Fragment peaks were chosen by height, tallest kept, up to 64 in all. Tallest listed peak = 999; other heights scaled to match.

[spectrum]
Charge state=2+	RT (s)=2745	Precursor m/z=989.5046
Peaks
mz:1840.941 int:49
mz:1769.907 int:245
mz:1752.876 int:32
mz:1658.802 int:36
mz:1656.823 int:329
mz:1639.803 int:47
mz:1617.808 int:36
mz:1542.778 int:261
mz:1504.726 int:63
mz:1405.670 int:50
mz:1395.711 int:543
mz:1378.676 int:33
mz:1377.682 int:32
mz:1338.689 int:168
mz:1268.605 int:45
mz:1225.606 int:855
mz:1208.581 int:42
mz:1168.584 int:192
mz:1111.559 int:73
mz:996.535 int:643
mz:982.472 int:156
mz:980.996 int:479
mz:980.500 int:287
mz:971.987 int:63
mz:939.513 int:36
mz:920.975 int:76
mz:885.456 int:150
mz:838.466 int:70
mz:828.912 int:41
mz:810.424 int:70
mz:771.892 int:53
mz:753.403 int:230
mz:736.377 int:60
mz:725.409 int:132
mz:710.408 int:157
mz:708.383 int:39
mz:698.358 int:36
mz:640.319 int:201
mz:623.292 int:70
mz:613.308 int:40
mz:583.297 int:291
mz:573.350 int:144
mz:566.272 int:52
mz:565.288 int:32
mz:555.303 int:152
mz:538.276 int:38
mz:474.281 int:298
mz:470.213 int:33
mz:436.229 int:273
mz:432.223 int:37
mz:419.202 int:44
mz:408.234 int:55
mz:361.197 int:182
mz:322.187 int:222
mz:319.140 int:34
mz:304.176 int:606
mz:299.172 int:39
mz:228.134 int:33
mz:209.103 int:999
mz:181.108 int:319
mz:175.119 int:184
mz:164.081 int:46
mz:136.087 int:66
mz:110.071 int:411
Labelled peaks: 110.071: immonium H, 175.119: y1, 181.108: a2, 209.103: b2, 228.134: internal-LN, 299.172: internal-ALN, 304.176: b3-H2O, 319.140: internal-NFG, 322.187: b3, 361.197: y2, 408.234: a4, 419.202: b4-NH3, 432.223: internal-LNFG, 436.229: b4, 474.281: y3, 555.303: a5, 565.288: b5-H2O, 566.272: b5-NH3, 573.350: y4, 583.297: b5, 613.308: y11 2+, 623.292: b6-NH3, 640.319: b6, 698.358: y13 2+, 710.408: y5, 725.409: a7, 736.377: b7-NH3, 753.403: b7, 771.892: y14 2+, 810.424: b8, 828.912: y15 2+, 838.466: y6, 885.456: y16 2+, 920.975: y17 2+, 939.513: y7, 980.500: precursor-H2O 2+, 980.996: precursor-NH3 2+, 982.472: b10, 996.535: y8, 1111.559: y9, 1168.584: y10, 1208.581: y11-NH3, 1225.606: y11, 1268.605: b13, 1338.689: y12, 1378.676: y13-NH3, 1395.711: y13, 1405.670: b14, 1504.726: b15, 1542.778: y14, 1617.808: b16, 1639.803: y15-NH3, 1656.823: y15, 1752.876: y16-NH3, 1769.907: y16, 1840.941: y17
Proposed peptide: HALNFGIGGDGTQHVLWR (prob. 0.99)
Modified residues: none | Monoisotopic mass: 1976.9969 Da | Precursor error: -1.2 ppm | Cleavages seen: 17 of 17 | Protein: Platelet-activating factor acetylhydrolase IB subunit alpha1 (PAFAH1B3, Q15102) | Species: Homo sapiens | Observed mass: 1976.995 Da | Stretches of unproven order: none

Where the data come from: The sample originates from Homo sapiens. The experiment used HCD for fragmentation.